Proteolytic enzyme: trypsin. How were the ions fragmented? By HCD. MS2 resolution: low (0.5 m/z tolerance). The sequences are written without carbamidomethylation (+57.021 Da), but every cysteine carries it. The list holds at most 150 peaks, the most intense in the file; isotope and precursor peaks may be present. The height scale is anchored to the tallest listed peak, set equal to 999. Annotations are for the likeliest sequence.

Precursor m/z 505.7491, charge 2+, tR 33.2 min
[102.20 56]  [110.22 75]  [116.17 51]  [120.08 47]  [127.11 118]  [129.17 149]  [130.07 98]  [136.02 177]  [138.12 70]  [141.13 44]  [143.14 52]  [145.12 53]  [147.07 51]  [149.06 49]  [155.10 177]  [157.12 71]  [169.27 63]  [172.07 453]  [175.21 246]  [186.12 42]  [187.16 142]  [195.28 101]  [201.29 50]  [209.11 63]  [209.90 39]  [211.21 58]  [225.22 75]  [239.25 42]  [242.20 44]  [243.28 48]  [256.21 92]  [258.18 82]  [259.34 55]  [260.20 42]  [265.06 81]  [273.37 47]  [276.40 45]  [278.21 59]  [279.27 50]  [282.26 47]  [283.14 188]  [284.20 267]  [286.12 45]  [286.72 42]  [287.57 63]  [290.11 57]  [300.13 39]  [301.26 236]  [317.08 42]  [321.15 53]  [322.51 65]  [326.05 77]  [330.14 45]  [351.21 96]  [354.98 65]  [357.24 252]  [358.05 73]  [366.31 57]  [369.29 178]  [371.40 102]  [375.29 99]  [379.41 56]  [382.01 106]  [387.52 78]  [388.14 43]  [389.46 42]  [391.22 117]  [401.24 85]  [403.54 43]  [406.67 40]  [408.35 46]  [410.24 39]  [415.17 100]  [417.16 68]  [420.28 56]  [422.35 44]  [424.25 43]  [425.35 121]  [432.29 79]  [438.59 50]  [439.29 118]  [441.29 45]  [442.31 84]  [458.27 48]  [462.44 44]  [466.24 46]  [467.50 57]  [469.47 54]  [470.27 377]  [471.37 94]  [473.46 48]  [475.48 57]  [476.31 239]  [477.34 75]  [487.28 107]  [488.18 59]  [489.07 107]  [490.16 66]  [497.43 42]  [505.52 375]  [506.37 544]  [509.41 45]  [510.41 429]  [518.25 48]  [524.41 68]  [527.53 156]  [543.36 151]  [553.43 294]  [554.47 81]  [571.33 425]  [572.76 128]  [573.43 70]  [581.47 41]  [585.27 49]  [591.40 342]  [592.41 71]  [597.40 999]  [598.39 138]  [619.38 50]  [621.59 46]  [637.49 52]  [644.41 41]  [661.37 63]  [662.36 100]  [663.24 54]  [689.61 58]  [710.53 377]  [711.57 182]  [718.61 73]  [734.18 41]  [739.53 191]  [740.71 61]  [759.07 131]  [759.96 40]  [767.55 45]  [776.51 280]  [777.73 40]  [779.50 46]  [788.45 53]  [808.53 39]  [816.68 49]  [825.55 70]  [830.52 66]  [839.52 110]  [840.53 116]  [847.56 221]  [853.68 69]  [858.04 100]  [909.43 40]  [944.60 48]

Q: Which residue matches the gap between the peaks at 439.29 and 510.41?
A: The interval measures 71.12 and matches alanine (A), residue mass 71.04.

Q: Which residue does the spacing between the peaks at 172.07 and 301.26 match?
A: The peaks are 129.19 apart, matching glutamate (E) with residue mass 129.04.

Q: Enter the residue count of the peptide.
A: It contains 9 residues.

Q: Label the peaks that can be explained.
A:
  175.21 y1+
  439.29 y3+
  510.41 y4+
  597.40 y5+
  710.53 y6+
  839.52 y7+
  172.07 b2+
  301.26 b3+
  422.35 y3-NH3+
  155.10 b2-NH3+
  283.14 b3-H2O+
  284.20 b3-NH3+
  598.39 y5+ isotope
  711.57 y6+ isotope

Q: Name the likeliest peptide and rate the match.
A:
1. GNELSATYR, almost certain

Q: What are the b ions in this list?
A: b2 and b3.